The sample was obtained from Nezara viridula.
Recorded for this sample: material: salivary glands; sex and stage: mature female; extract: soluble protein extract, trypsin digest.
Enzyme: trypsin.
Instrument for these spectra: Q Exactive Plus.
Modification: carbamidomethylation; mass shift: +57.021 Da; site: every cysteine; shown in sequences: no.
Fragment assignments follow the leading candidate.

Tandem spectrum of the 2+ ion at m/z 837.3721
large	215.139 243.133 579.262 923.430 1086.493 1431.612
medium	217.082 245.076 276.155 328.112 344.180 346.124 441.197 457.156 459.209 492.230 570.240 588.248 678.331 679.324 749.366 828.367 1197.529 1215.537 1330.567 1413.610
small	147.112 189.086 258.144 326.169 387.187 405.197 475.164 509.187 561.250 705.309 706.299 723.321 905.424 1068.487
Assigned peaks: 147.112 y1 +K | 276.155 y2 +E | 405.197 y3 +E | 492.230 y4 +S | 579.262 y5 +S | 678.331 y6 +V | 749.366 y7 +A | 923.430 y9 +SS | 1086.493 y10 +Y | 1215.537 y11 +E | 1330.567 y12 +D | 1431.612 y13 +T | 243.133 b2 +LE | 344.180 b3 +T | 459.209 b4 +D | 588.248 b5 +E | 258.144 y2-H2O | 387.187 y3-H2O | 561.250 y5-H2O | 905.424 y9-H2O | 1068.487 y10-H2O | 1197.529 y11-H2O | 1413.610 y13-H2O | 326.169 b3-H2O | 441.197 b4-H2O | 570.240 b5-H2O | 215.139 a2 | 828.367 prec-H2O^2 | 189.086 int TD-CO | 217.082 int TD | 245.076 int DE | 328.112 int ETD-H2O | 346.124 int ETD | 475.164 int ETDE | 509.187 int TDEY
Putative peptide: LETDEYSSAVSSEEK (prob. 99%)
Matched intensity: 97%; Protein: Hypoxia up-regulated protein 1 (NEZAVI_LOCUS3009, A0A9P0H3Q8); Neutral mass: 1672.730 Da